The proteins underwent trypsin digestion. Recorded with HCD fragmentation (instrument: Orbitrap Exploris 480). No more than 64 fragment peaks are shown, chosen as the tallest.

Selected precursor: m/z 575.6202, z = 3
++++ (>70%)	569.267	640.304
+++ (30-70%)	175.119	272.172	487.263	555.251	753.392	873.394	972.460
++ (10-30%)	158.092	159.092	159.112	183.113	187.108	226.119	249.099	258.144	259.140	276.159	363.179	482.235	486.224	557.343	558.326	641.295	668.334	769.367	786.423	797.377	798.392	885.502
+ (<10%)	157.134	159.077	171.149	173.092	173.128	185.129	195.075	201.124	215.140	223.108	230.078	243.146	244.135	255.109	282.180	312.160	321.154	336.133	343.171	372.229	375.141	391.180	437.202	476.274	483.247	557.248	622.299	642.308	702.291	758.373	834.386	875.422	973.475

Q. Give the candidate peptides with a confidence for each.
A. NKEGTLDDVLASGSYR - confident, 99%

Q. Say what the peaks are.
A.
  157.134 int LA-CO
  158.092 y1-NH3
  159.077 int GT
  175.119 y1
  185.129 int LA
  215.140 int TL
  226.119 b2-NH3
  243.146 b2
  258.144 int KE
  321.154 y2-NH3
  437.202 b8 2+
  482.235 y4
  569.267 y5
  640.304 y6
  642.308 b13-NH3 2+
  668.334 y13-H2O 2+
  753.392 y7
  758.373 b7
  873.394 b8
  972.460 b9
Likely co-fragmented peptide: DRAPDLEVDGEMHGDSALDEK (4+), giving b3 343.171, y3 391.180, b5 555.251, b7 797.377, y8 834.386